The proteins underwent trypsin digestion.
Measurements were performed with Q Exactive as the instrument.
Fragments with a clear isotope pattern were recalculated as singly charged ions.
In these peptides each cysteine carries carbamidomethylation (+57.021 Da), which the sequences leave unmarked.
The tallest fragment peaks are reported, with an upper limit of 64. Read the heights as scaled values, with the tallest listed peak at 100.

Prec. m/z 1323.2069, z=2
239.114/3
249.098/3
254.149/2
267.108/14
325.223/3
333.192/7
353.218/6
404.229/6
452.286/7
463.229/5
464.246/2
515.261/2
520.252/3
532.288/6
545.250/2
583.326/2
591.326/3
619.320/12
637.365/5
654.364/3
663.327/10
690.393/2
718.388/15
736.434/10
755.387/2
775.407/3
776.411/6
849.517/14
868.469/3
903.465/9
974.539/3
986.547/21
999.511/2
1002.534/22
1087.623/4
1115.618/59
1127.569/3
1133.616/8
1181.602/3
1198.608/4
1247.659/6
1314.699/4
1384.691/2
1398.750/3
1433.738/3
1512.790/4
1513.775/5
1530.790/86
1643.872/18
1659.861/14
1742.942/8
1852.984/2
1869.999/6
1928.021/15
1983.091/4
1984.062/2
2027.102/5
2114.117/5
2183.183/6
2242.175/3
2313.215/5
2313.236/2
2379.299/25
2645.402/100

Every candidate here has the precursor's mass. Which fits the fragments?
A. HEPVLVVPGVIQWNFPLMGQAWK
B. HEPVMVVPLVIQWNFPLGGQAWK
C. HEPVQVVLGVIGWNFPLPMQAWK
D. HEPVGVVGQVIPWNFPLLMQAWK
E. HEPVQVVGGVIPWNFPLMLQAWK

D; HEPVGVVGQVIPWNFPLLMQAWK.

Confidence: 99%
Peak assignments:
- a2, 239.114
- b2-H2O, 249.098
- int(PVG), 254.149
- b2, 267.108
- y2, 333.192
- int(PVGV), 353.218
- y3, 404.229
- int(PVGVV), 452.286
- b4, 463.229
- y4-NH3, 515.261
- b5, 520.252
- y4, 532.288
- int(PWNF), 545.250
- int(PLLMQ), 583.326
- a6, 591.326
- b6, 619.320
- int(PLLMQA), 654.364
- y5, 663.327
- a7, 690.393
- b7, 718.388
- int(PWNFPL), 755.387
- b8, 775.407
- y6, 776.411
- b9, 903.465
- a10, 974.539
- y8, 986.547
- b10, 1002.534
- a11, 1087.623
- b11, 1115.618
- y9, 1133.616
- y10, 1247.659
- p-NH3(2+), 1314.699
- b13, 1398.750
- y11, 1433.738
- b14, 1512.790
- y12-NH3, 1513.775
- y12, 1530.790
- y13, 1643.872
- b15, 1659.861
- y14, 1742.942
- b17-NH3, 1852.984
- b17, 1869.999
- y16, 1928.021
- b18, 1983.091
- y17, 2027.102
- b19, 2114.117
- y19, 2183.183
- b20, 2242.175
- b21, 2313.215
- y21, 2379.299
- p, 2645.402